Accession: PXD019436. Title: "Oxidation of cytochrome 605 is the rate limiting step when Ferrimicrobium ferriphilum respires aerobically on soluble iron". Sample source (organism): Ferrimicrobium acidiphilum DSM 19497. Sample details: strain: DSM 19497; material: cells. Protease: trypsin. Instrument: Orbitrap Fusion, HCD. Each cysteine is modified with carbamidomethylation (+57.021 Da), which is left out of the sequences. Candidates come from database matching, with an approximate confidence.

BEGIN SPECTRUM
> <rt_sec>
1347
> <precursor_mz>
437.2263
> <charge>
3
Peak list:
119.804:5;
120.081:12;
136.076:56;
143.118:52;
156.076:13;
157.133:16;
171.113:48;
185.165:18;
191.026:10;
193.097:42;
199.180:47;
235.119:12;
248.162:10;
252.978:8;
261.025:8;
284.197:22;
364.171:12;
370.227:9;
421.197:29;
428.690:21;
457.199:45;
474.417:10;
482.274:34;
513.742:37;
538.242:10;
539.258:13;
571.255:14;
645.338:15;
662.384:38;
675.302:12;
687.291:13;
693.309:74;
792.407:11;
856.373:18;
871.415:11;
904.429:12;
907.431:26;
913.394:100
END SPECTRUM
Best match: VAIIGYGSQGHAH (very high, 99%)
Modified residues: none
Monoisotopic mass: 1308.6575 Da
Precursor error: -0.3 ppm
Share of listed intensity explained: 57%
Cleavages seen: 8 of 12
Protein: Ketol-acid reductoisomerase (NADP(+)) (ilvC, A0A0D8FW30)
Specificity: one end was not made by the enzyme
Annotation:
156.076,y1
364.171,y3
421.197,y4
693.309,y7
856.373,y8
428.690,y8^2+
913.394,y9
457.199,y9^2+
513.742,y10^2+
171.113,b2
284.197,b3
675.302,y7-H2O
143.118,a2
136.076,Imm-Y